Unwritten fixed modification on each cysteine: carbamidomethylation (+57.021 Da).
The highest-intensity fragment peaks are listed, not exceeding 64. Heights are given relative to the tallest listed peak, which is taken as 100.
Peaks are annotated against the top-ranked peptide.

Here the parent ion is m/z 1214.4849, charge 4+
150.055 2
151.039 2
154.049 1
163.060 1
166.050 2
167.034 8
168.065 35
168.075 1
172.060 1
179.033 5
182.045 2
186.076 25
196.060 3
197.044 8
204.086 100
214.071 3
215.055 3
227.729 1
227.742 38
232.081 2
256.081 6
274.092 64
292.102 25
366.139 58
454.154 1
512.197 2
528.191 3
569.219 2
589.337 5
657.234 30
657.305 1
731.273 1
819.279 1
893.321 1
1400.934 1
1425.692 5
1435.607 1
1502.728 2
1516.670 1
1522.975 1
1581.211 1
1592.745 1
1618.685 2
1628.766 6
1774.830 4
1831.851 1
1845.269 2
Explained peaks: -
ID: unidentified

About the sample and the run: Peptides were produced with trypsin as the protease. Ion dissociation was performed by HCD.